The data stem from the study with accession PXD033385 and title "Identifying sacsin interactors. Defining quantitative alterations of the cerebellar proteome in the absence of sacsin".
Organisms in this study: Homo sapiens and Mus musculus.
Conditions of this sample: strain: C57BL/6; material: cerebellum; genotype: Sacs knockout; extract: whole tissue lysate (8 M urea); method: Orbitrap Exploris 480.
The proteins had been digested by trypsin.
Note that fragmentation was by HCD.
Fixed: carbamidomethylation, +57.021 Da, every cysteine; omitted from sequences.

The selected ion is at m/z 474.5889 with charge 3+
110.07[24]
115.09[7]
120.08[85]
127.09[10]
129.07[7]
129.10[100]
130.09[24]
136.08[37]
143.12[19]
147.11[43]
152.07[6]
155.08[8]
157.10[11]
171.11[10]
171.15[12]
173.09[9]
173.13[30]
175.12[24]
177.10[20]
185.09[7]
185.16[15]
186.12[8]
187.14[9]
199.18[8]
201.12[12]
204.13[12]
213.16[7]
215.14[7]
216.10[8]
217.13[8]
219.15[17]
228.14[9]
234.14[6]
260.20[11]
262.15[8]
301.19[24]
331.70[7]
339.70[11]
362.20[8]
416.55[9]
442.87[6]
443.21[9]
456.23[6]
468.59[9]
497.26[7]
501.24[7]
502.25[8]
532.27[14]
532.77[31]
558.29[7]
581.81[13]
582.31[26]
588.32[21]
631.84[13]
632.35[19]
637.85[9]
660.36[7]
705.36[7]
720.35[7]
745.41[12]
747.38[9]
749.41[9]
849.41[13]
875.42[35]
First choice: FVARNYLEQPGK
Assignment confidence: very high, 99%
Other candidates: nothing close
Mods: none
Calculated mass: 1420.7463 Da
Precursor error: -1.0 ppm
Share of listed intensity explained: 40%
Bonds covered: 7 of 11
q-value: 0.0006
Protein's organism: Mus musculus
Precursor neutral mass: 1420.745 Da
Assignments: y1-H2O 129.10, imm(F) 120.08, y1 147.11, imm(Y) 136.08, y3 301.19, y1-NH3 130.09, b5 588.32, a2 219.15, y2 204.13, parent-H2O+++ 468.59, y11++ 637.85, y2-H2O 186.12, b8++ 497.26, y5 558.29